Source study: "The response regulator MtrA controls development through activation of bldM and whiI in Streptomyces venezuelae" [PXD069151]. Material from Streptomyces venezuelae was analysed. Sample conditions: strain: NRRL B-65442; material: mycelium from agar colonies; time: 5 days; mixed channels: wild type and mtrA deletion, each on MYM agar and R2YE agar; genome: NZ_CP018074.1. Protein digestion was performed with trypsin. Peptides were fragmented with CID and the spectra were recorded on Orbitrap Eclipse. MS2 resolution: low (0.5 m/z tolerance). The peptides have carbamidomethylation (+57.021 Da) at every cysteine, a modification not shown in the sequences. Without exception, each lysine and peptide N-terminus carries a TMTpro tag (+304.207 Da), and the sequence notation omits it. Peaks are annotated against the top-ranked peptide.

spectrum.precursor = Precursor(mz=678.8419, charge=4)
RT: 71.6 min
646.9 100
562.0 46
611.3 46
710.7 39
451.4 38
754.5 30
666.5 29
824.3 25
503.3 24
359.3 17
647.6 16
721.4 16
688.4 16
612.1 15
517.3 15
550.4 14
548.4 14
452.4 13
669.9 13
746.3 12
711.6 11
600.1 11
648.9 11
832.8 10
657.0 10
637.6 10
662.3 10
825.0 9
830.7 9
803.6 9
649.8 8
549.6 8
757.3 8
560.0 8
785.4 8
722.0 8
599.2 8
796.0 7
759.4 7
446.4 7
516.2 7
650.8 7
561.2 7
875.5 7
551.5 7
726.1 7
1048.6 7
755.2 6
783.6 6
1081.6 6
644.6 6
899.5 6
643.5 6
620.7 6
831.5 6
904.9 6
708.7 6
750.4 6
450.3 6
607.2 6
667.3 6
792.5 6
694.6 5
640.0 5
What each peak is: y3 +PSR = 359.3 | y4 +S = 446.4 | y5 +G = 503.3 | y7 +GQ = 688.4 | y8 +A = 759.4 | y11 +SSD = 1048.6 | y13++ +N(deam)E = 646.9 | y15++ +AG = 710.7 | y16++ +A = 746.3 | y17++ +V = 796.0 | b4 = 647.6 | b6 +GV = 803.6 | b9++ +TFA = 562.0 | b10++ +V = 611.3
Possible identities:
1) AIASGVTFAVAAGN(deam)ESSDAGQGSPSR (prob. 45%)
2) AIASGVTFAVAAGNESSDAGQGSPSR selected as M+1 (prob. 25%)